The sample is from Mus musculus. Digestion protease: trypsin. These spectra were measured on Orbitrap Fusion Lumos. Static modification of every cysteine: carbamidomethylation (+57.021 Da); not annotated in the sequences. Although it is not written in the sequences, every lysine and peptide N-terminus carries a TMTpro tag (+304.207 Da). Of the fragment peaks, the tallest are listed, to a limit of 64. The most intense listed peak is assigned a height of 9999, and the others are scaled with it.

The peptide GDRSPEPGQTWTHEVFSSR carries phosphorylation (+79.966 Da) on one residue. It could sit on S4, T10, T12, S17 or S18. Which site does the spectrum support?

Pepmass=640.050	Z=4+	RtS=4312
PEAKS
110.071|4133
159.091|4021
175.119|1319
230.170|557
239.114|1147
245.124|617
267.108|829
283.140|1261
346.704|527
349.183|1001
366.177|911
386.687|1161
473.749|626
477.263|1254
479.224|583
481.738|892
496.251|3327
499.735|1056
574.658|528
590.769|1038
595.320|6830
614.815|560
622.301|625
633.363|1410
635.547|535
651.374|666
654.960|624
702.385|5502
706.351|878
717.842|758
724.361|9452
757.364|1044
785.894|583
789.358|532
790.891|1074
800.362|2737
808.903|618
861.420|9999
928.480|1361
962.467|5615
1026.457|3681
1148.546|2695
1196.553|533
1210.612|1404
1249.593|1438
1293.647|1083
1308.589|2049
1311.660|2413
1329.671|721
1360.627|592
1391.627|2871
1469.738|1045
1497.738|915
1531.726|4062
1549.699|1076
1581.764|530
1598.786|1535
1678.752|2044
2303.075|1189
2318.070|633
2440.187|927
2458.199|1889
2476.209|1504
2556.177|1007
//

The modification must be on S4, not on T10, to fit b4+ at 800.362, b6+ at 1026.457 and y13+ at 1531.726. Fits S4, not T12: y8+ at 962.467, b6+ at 1026.457 and y13+ at 1531.726. ion(s): y5+ at 595.320, y6+ at 724.361 and y7+ at 861.420 | fits: S4 | does not fit: S17. The modification sits at S4, so the peptide is GDRS[+79.9663]PEPGQTWTHEVFSSR.

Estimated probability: 99%
What each peak is: immonium H (110.071), immonium W (159.091), y1+ (175.119), int TH (239.114), y2-NH3+ (245.124), int HE (267.108), int PGQ (283.140), y3+ (349.183), int HEV (366.177), b2+ (477.263), y4-NH3+ (479.224), y8++ (481.738), y4+ (496.251), b8++ (590.769), y5+ (595.320), b3+ (633.363), p-H2O++++ (635.547), b14+++ (654.960), b4-H3PO4+ (702.385), y6-H2O+ (706.351), y12++ (717.842), y6+ (724.361), y13-H2O++ (757.364), b11-H2O++ (789.358), b4+ (800.362), y7+ (861.420), b6-H3PO4+ (928.480), y8+ (962.467), b6+ (1026.457), y9+ (1148.546), b9-H3PO4+ (1210.612), y10+ (1249.593), b9+ (1308.589), b10-H3PO4+ (1311.660), y11-NH3+ (1360.627), b10-H2O+ (1391.627), b11-H3PO4+ (1497.738), y13+ (1531.726), b12-H3PO4+ (1598.786), b12-H2O+ (1678.752)